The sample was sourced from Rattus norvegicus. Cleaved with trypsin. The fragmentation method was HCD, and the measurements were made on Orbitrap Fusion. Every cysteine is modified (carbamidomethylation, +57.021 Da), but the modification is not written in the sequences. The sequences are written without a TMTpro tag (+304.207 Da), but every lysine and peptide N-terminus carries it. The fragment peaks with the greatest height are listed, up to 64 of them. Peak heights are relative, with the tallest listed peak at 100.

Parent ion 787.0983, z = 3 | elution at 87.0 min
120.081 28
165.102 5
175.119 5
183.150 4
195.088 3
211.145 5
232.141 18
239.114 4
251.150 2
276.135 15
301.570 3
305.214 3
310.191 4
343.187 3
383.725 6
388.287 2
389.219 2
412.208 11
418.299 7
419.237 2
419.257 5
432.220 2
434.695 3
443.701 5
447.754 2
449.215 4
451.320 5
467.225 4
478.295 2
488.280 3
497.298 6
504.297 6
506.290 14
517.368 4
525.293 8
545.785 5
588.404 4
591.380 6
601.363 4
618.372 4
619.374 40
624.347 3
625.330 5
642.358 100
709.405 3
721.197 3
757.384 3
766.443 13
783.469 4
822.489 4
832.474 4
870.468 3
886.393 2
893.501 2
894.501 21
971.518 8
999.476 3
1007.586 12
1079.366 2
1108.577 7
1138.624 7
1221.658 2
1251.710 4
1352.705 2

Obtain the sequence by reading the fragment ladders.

From precursor m/z 787.0983 and charge 3+, the neutral mass comes to 2358.273 Da.

In the y series, reading runs from the C-terminus and begins at water plus a proton (19.018):
y1 175.119: +156.101 = R
y2 232.141: +57.022 = G
y4 432.220: +200.079 = a gap that could be A + E
y6 642.358: +210.138 = a gap that could be L/I + P
y7 757.384: +115.026 = D
y8 870.468: +113.084 = L/I
y9 971.518: +101.050 = T
y10 1108.577: +137.059 = H
y11 1221.658: +113.081 = L/I
y12 1352.705: +131.047 = M
The whole peptide (MH+) lies 1006.58 above the last y ion, matching a gap that this step does not resolve

The b series is read from the N-terminus and starts from a proton (1.007):
b1 419.257: +418.250 = N with the terminal +304.21
b2 506.290: +87.033 = S
b3 619.374: +113.084 = L/I
b4 766.443: +147.069 = F
b5 894.501: +128.058 = Q
b6 1007.586: +113.085 = L/I
b7 1138.624: +131.038 = M
b8 1251.710: +113.086 = L/I

The steps fix NSLFQLMLHTLD[210.138][200.079]GR, where a mass stands for residues that they leave open. I and L are not distinguished.

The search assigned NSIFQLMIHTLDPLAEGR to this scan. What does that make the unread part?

The gap of 210.138 is PL, calculated 210.137.
The gap of 200.079 is AE, calculated 200.080.
Calculated mass 2358.269 Da; observed 2358.273 Da.

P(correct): 99%
Identified fragments:
120.081	immonium F
175.119	y(1)
183.150	internal PL-CO
211.145	internal PL
232.141	y(2)
239.114	internal HT
251.150	internal IH
276.135	internal FQ
305.214	intact tag
389.219	internal IFQ
419.257	b(1)
432.220	y(4)
467.225	internal HTLD
478.295	a(2)
488.280	b(2)-H2O
506.290	b(2)
545.785	y(10)-H2O++
591.380	a(3)
601.363	b(3)-H2O
619.374	b(3)
624.347	y(6)-H2O
625.330	y(6)-NH3
642.358	y(6)
757.384	y(7)
766.443	b(4)
870.468	y(8)
894.501	b(5)
971.518	y(9)
1007.586	b(6)
1108.577	y(10)
1138.624	b(7)
1221.658	y(11)
1251.710	b(8)
1352.705	y(12)